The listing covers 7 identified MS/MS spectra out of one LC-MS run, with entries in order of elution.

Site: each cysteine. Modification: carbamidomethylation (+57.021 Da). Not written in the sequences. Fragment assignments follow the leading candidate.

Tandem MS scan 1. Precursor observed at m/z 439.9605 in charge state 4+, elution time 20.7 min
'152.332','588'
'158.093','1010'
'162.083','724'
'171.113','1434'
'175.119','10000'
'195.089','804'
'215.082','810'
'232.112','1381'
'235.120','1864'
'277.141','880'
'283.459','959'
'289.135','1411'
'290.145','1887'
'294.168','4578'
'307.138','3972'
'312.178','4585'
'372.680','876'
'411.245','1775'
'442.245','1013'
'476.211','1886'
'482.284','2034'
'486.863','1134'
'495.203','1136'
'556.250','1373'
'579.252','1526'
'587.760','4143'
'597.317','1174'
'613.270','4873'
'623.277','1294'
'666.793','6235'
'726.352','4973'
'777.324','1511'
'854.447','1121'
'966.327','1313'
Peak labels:
175.119: y1+
290.145: y2+
476.211: y4+
613.270: y5+
307.138: y5++
726.352: y6+
294.168: b2+
158.093: y1-NH3+
277.141: b2-NH3+
623.277: b5-NH3+
195.089: HG internal
Candidates, best first:
* RHVSCVEYIHGEDR: highly likely
Protein: A disintegrin and metalloproteinase with thrombospondin motifs 13 (adamts13, A0A1S3NJZ7)

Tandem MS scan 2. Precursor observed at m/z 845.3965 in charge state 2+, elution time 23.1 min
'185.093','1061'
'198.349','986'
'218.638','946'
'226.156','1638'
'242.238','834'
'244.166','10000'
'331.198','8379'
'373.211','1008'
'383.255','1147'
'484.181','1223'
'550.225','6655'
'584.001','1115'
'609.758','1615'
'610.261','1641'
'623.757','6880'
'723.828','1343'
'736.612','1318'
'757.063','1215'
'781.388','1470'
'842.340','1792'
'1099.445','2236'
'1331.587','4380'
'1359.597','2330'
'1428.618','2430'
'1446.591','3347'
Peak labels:
244.166: y2+
331.198: y3+
484.181: b5+
842.340: b8+
1099.445: b10+
550.225: b10++
623.757: b11++
1359.597: b12+
226.156: y2-H2O+
1428.618: b13-H2O+
185.093: SP internal
Candidates, best first:
* SGSHDSRDQEFISPK: highly likely
Protein: LOW QUALITY PROTEIN: complement factor I (cfi, A0ABM3EF61)

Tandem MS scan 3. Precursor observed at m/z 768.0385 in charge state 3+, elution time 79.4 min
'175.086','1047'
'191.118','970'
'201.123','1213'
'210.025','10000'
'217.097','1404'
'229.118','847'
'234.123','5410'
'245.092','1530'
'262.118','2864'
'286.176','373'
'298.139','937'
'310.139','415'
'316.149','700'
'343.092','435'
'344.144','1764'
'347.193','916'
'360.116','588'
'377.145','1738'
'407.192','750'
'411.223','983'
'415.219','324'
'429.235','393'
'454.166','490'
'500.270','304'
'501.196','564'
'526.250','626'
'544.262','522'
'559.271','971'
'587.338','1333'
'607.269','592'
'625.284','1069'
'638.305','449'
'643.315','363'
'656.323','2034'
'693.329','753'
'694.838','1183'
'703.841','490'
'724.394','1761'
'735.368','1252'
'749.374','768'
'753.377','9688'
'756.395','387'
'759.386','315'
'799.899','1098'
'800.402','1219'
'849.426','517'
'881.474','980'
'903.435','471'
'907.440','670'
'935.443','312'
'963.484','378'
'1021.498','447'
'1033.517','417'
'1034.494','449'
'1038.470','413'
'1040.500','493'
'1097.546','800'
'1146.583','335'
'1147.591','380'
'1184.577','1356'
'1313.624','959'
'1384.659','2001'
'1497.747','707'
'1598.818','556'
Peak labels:
347.193: y3+
559.271: y5+
656.323: y6+
753.377: y7+
881.474: y8+
1097.546: y10+
1184.577: y11+
1313.624: y12+
1384.659: y13+
1497.747: y14+
749.374: y14++
799.899: y15++
849.426: y16++
963.484: y18++
262.118: b2+
377.145: b3+
735.368: y7-H2O+
245.092: b2-NH3+
360.116: b3-NH3+
234.123: a2+
201.123: VT internal
229.118: DL internal
286.176: TIA internal
298.139: DVT-H2O internal
310.139: PPD internal
316.149: DVT internal
344.144: DLD internal
407.192: PPPD internal
415.219: TIAE internal
429.235: LDVT internal
607.269: PPPDAE internal
800.402: y15++ M+1
Candidates, best first:
* NFDLDVTIAESSEKPPPDAEK: almost certain
Protein: Venom factor isoform X1 (LOC106592053, A0ABM3DZ83)

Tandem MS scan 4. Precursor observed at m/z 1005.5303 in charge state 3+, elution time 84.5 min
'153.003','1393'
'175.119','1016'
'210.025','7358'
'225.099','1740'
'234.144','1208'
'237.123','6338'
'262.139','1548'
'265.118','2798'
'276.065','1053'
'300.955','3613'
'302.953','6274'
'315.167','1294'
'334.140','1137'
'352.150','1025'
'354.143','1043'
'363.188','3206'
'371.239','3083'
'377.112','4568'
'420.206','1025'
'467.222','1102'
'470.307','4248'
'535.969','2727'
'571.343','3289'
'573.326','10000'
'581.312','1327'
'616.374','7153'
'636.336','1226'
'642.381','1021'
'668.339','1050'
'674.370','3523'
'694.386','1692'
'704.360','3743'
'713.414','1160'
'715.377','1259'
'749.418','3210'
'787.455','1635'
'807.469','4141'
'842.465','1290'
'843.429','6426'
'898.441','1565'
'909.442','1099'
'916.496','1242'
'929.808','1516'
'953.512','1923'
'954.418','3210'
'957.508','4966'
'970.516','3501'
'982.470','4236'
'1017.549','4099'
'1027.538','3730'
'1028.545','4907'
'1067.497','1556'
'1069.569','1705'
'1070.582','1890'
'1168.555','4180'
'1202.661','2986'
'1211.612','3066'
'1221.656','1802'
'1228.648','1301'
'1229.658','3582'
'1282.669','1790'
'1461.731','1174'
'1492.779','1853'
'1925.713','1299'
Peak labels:
262.139: y2+
363.188: y3+
573.326: y5+
674.370: y6+
787.455: y7+
916.496: y8+
1017.549: y9+
1202.661: y11+
929.808: y25+++
694.386: b6+
807.469: b7+
1221.656: b11+
898.441: b16-NH3++
315.167: EGK internal
467.222: SHEL internal
Candidates, best first:
* VKSHELISQAQGYLEEGKTEITPLTDK: highly likely
Protein: Type-4 ice-structuring protein LS-12 (AFP4, B9EPP5)

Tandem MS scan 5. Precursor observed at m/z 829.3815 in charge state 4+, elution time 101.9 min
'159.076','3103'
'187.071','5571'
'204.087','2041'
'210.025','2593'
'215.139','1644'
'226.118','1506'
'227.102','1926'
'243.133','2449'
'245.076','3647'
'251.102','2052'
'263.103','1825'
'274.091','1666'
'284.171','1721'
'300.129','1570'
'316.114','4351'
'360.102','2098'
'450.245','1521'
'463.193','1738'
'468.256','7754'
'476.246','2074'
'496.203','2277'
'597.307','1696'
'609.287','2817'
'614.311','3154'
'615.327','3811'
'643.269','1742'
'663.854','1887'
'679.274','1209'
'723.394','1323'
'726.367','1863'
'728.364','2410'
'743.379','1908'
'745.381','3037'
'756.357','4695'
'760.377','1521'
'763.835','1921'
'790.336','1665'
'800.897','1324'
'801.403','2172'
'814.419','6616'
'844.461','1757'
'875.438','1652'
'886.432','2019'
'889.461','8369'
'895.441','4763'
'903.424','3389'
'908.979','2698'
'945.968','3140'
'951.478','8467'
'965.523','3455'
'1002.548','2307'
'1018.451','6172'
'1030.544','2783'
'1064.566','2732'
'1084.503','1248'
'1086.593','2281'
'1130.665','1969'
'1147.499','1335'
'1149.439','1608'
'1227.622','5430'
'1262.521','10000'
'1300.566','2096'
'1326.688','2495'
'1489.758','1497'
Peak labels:
284.171: y2+
468.256: y4+
615.327: y5+
743.379: y6+
814.419: y7+
951.478: y8+
476.246: y8++
1064.566: y9+
1227.622: y10+
614.311: y10++
1326.688: y11+
663.854: y11++
1489.758: y12+
745.381: y12++
1084.503: y18++
609.287: b6+
756.357: b7+
903.424: b8+
1018.451: b9+
1147.499: b10+
1262.521: b11+
450.245: y4-H2O+
226.118: y4-NH3++
597.307: y5-H2O+
800.897: y13-NH3++
886.432: y15-NH3++
728.364: a7+
159.076: TG internal
187.071: EG internal
227.102: PE internal
245.076: DE internal
263.103: DF internal
300.129: GNQ internal
360.102: DED internal
463.193: GNQY internal
496.203: PEGPD internal
643.269: PEGPDF internal
801.403: y13-NH3++ M+1
Candidates, best first:
* IPEGPDFFDEDYTGNQYVYLHAQFPSHK: almost certain
Protein: LOW QUALITY PROTEIN: complement C3 (LOC106586139, A0A1S3PMF1)

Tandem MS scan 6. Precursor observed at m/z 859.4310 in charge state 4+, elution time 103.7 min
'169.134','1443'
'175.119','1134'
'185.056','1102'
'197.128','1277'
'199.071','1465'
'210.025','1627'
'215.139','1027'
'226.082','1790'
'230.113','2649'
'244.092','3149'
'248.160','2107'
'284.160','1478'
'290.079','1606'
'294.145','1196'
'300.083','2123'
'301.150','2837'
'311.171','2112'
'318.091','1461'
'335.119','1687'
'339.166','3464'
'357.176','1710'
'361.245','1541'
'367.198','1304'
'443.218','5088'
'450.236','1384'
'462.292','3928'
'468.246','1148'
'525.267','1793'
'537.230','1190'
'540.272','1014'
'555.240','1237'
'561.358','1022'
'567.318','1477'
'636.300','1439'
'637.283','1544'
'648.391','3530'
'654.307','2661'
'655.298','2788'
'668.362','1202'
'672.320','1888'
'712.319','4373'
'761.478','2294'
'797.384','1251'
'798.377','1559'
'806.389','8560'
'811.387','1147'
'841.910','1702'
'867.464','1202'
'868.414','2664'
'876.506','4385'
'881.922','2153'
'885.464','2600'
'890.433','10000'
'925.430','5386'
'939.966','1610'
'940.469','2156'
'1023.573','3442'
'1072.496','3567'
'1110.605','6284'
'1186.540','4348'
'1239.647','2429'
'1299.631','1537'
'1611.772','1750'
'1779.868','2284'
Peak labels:
175.119: y1+
443.218: y3+
655.298: y5+
712.319: y6+
811.387: y7+
868.414: y8+
925.430: y9+
1072.496: y10+
1186.540: y11+
1299.631: y12+
1611.772: y15+
806.389: y15++
841.910: y16++
1779.868: y17+
890.433: y17++
939.966: y18++
244.092: b2+
357.176: b3+
672.320: b6+
637.283: y5-H2O+
797.384: y15-H2O++
881.922: y17-NH3++
226.082: b2-H2O+
339.166: b3-H2O+
555.240: b5-H2O+
654.307: b6-H2O+
169.134: VP-CO internal
197.128: VP internal
230.113: TQ internal
284.160: SVP internal
301.150: TQA internal
311.171: GVGP internal
367.198: PAPT internal
940.469: y18++ M+1
Candidates, best first:
* ENLESVPVSTTVTQAVPAPTNLNFGGVGPDHMR: almost certain
Protein: Fibronectin (LOC106593628, A0ABM3D590)
Probable second peptide in the scan: DSDCESFDLSVTLTK/2 at m/z 858.89, with y2+ 248.160, b3+ 318.091, y3+ 361.245, y4+ 462.292, y5+ 561.358, y6+ 648.391, y7+ 761.478, y8+ 876.506, y9+ 1023.573, y10+ 1110.605, y11+ 1239.647

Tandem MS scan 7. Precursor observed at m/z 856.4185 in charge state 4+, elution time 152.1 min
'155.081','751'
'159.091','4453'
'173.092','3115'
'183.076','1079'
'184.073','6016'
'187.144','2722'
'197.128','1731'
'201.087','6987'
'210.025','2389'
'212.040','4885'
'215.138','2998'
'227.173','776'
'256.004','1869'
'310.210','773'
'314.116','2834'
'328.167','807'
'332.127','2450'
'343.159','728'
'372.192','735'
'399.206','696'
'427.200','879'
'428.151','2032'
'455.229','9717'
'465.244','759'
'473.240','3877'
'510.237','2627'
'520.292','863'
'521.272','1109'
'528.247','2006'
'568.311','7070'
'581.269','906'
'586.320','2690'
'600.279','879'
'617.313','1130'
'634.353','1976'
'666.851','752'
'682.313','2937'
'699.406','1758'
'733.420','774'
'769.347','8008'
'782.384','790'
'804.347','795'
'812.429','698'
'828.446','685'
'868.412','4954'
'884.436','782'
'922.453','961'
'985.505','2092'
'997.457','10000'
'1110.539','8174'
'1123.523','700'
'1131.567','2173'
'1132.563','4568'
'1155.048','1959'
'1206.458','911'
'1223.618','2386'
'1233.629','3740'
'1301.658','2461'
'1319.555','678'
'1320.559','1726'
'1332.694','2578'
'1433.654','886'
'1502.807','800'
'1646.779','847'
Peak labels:
521.272: y4+
634.353: y5+
733.420: y6+
985.505: y8+
1132.563: y9+
1233.629: y10+
617.313: y10++
1332.694: y11+
666.851: y11++
1502.807: y13+
1155.048: y19++
201.087: b2+
332.127: b3+
183.076: b2-H2O+
314.116: b3-H2O+
427.200: b4-H2O+
528.247: b5-H2O+
173.092: a2+
343.159: LND internal
465.244: DHVI internal
159.091: W immonium
Candidates, best first:
* EAMLTILNDLHEDDYFGIVTFDHVISTWK: highly likely
Protein: Inter-alpha-trypsin inhibitor heavy chain H3 (LOC106565822, A0A1S3LD30)

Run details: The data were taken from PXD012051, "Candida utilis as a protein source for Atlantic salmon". Origin (species): Salmo salar. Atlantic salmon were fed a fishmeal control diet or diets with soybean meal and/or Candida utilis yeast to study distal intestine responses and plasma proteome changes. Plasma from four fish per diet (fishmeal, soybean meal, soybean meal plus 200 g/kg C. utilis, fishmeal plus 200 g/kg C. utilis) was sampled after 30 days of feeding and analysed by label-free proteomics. Plasma diluted to 40 µg protein, in-solution trypsin digestion, ZipTip C18 cleanup; nanoLC on 50 cm Acclaim PepMap C18 coupled to Q Exactive, DDA top-10 HCD, label-free MS1 quantification with MaxQuant. Conditions of this sample: material: blood plasma. Digestion of the proteins employed trypsin. The experiment used Q Exactive as its mass spectrometer.